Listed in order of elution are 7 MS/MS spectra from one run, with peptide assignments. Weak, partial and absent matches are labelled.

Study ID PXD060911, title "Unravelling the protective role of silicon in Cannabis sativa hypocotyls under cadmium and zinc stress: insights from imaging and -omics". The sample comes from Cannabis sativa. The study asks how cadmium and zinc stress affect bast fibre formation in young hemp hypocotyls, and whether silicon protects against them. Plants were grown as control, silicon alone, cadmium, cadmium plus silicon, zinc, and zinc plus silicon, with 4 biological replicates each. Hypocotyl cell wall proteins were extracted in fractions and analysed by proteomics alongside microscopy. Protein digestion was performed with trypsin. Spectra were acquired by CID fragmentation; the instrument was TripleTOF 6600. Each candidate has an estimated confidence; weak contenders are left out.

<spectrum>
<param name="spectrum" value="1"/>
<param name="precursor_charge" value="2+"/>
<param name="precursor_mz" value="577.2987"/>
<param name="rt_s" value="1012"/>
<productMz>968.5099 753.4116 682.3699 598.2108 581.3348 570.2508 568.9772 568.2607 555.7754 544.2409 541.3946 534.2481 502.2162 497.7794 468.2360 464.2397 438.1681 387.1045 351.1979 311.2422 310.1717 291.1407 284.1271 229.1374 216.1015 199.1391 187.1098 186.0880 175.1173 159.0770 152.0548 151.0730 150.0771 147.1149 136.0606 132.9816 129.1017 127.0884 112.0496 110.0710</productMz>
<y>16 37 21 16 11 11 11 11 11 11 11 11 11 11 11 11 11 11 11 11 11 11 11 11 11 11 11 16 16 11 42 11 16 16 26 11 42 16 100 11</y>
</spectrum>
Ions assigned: y1 +K 147.1149 | y2 +Y 310.1717 | y4 +GT 468.2360 | y5 +L 581.3348 | y6 +T 682.3699 | y7 +A 753.4116 | y9 +SQ 968.5099 | b2 +AN 186.0880 | y1-H2O 129.1017
Best match: ANSQATLGTYK (0.99)

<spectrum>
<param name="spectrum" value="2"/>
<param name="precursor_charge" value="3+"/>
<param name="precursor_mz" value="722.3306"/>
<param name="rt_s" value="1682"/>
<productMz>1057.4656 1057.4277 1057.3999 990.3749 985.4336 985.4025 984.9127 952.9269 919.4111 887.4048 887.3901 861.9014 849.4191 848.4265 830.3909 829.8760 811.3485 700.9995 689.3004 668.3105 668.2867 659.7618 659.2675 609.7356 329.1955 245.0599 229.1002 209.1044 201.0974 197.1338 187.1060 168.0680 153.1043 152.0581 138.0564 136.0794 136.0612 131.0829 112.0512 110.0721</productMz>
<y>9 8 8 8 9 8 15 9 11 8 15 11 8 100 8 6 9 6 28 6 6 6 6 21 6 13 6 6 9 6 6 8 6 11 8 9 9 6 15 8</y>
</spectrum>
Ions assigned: y3 +PGR 329.1955 | y8 848.4265 | y15 2+ 861.9014 | y16 2+ +D 919.4111 | y17 2+ +M 984.9127 | y18 3+ +P 689.3004 | b11 2+ 659.2675 | y16-CH4SO 2+ 887.4048 | y17-CH4SO 2+ 952.9269
Best match: VPMDNMNM(+15.99)RPDPTTGYPGR (0.45) / VPMDNM(+15.99)NMRPDPTTGYPGR (0.40)

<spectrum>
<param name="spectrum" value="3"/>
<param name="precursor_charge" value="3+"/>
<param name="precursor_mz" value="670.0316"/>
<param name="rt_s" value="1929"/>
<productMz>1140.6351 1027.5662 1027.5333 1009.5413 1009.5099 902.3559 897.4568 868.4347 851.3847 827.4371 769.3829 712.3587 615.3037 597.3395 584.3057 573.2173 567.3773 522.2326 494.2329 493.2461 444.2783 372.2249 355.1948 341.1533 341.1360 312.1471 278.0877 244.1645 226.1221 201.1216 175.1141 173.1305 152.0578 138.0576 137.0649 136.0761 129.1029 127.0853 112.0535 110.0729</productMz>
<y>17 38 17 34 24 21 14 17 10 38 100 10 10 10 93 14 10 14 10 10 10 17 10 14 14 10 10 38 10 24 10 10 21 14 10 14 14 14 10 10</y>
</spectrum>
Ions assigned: y2 +PK 244.1645 | y3 +Q 372.2249 | y5 +PD 584.3057 | y6 +Q 712.3587 | y7 +G 769.3829 | b5 597.3395 | b7 +TE 827.4371 | b9 +LS 1027.5662 | b10 +L 1140.6351 | y1-H2O 129.1029 | y3-NH3 355.1948 | b9-H2O 1009.5413 | int. VT 201.1216
Best match: INNRVTELSLVGQPDQPK (0.99)

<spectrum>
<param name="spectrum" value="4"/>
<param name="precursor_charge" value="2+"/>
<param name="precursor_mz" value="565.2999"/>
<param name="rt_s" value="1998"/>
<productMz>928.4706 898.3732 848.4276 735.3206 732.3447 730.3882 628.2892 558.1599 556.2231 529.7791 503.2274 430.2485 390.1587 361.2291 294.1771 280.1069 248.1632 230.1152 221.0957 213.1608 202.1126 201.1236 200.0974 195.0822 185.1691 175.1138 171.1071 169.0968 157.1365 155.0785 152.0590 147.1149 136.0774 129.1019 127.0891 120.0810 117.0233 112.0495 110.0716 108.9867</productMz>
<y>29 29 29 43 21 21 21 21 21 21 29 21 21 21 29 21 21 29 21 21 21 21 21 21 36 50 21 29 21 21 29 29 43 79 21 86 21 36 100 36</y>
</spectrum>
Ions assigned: y1 +K 147.1149 | y2 +F 294.1771 | y6 735.3206 | y7 +I 848.4276 | y9 2+ +PL 529.7791 | b2 +AP 169.0968 | y1-H2O 129.1019 | immonium F 120.0810
Best match: APLIDNPDFK (0.99)

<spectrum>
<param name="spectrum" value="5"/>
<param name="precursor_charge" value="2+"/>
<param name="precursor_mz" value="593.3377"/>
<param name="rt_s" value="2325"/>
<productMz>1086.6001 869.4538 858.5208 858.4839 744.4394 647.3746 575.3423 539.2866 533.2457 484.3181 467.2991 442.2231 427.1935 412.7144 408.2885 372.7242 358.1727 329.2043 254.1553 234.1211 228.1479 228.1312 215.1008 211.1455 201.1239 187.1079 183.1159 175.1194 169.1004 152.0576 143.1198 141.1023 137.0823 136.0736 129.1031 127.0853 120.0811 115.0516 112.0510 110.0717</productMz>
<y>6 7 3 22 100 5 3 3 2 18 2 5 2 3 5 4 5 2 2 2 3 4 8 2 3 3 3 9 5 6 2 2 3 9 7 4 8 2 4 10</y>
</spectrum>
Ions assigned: y1 +R 175.1194 | y4 +PIV 484.3181 | y5 +Y 647.3746 | y6 +P 744.4394 | y6 2+ 372.7242 | y7 +N 858.4839 | y9 +DI 1086.6001 | b2 +VD 215.1008 | b4 +IN 442.2231 | b5 +P 539.2866 | y4-NH3 467.2991 | a2 187.1079 | int. PI 211.1455 | immonium Y 136.0736
Best match: VDINPYPIVR (0.99)

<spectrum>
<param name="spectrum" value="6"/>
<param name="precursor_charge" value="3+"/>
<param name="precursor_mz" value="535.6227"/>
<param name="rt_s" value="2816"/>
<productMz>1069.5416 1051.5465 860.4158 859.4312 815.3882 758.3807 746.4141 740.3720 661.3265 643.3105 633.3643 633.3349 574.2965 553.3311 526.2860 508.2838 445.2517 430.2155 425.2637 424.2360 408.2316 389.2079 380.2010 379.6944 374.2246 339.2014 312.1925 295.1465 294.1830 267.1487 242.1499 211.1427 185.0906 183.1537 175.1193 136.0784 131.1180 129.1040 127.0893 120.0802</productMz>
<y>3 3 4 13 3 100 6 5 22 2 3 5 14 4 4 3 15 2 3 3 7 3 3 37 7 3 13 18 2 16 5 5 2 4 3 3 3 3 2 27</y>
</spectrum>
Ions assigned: y1 +R 175.1193 | y4 +AAQ 445.2517 | y5 +E 574.2965 | y6 +S 661.3265 | y7 +P 758.3807 | y7 2+ 379.6944 | y8 +T 859.4312 | y8 2+ 430.2155 | b2 +FF 295.1465 | b3 +L 408.2316 | b5 +QP 633.3349 | b6 +L 746.4141 | y6-H2O 643.3105 | y7-H2O 740.3720 | y10-H2O 1051.5465 | y10-H2O 2+ 526.2860 | a2 267.1487 | int. PS 185.0906 | int. PL 211.1427 | int. LQ 242.1499 | int. PLT-H2O 294.1830 | int. PLT 312.1925 | int. LQP 339.2014 | immonium F 120.0802
Best match: FFLQPLTPSEAAQR (0.99)

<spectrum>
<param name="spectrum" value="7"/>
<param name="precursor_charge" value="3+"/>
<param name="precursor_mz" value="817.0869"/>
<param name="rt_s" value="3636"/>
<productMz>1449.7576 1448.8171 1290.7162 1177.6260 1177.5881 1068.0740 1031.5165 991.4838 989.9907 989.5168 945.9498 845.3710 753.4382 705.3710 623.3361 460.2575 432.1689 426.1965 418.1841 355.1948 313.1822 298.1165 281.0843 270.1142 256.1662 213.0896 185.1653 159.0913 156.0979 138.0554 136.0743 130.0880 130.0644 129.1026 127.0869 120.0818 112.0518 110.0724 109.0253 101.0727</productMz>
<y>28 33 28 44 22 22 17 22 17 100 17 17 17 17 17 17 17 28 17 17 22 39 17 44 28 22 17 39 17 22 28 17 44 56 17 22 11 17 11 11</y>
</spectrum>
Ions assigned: y10 1177.6260 | y11 +L 1290.7162 | y18 2+ 989.5168 | y1-H2O 129.1026 | y1-NH3 130.0880 | b2-H2O 298.1165 | immonium F 120.0818 | immonium Y 136.0743 | immonium W 159.0913
Best match: EWGVPGDLFGTLPGRETYVLDK (0.60)